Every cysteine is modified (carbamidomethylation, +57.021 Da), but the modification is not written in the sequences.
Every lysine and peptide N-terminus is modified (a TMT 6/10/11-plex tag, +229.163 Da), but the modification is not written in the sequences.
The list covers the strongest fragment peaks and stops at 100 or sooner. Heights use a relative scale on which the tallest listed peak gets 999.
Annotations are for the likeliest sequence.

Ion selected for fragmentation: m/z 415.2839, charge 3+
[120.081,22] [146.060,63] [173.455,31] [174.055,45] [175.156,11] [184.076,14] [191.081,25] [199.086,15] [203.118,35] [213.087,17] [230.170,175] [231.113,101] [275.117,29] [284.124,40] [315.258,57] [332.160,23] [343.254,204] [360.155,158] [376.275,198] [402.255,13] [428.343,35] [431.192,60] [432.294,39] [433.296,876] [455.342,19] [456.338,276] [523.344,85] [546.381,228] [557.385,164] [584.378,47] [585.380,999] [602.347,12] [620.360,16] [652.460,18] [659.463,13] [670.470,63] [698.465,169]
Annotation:
b_3: 585.380
y_2: 433.296
b_2: 456.338
y_3: 546.381
b_1: 343.254
y_1: 376.275
intact tag: 230.170
b_4: 698.465
a_3: 557.385
a_4: 670.470
a_1: 315.258
a_2: 428.343
y_4: 659.463
Candidates, best first:
1. LLEILGK | strong
2. LLELLGK | very weak
Calculated monoisotopic mass: 1242.8317 Da
Precursor mass error: -1.5 ppm
Share of listed intensity explained: 79%
Bonds covered: 6 of 6
Observed mass: 1242.830 Da
Residues the ladder does not order: none

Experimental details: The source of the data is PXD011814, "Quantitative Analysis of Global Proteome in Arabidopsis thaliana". This one is from Arabidopsis thaliana. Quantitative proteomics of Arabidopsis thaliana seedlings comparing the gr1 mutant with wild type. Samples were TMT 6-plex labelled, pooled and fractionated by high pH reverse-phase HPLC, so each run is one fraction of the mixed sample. Experimental condition: material: seedling. Digestion protease: trypsin. How were the spectra acquired? On Q Exactive, using HCD.